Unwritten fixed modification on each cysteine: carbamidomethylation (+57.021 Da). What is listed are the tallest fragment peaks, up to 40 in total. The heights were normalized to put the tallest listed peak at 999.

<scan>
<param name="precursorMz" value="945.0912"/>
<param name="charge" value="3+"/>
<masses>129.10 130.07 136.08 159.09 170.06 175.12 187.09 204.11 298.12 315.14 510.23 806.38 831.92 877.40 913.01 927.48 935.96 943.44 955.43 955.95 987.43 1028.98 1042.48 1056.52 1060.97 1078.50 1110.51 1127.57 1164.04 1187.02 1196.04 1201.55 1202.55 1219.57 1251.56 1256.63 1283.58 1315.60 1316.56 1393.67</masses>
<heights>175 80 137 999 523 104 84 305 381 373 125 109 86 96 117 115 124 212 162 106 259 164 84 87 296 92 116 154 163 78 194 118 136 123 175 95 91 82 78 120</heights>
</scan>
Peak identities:
129.10,y1-H2O
136.08,imm. Y
159.09,imm. W
298.12,b2-NH3
315.14,b2
806.38,y6
943.44,y7
955.43,y16-CH4SO^2+
987.43,y16^2+
1056.52,y8
1060.97,y17^2+
1110.51,y18^2+
1127.57,y9
1164.04,y20-CH4SO^2+
1187.02,y20-H2O^2+
1196.04,y20^2+
1251.56,y21-NH3^2+
1315.60,y22-NH3^2+
1393.67,y11
Candidates:
* WQQGNVFSCSVM[+15.9949]HEALHNH[+15.9949]YTQK (confidence 0.35)
Measured neutral mass: 2832.252 Da

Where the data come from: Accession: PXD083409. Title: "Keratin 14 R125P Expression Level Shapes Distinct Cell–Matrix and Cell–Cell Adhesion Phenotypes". Origin (species): Homo sapiens. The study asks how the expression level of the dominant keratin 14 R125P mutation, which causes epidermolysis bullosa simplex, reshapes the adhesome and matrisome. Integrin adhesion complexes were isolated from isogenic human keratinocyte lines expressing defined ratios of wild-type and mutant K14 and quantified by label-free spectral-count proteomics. The protease used was trypsin. For these measurements the instrument was Q Exactive HF.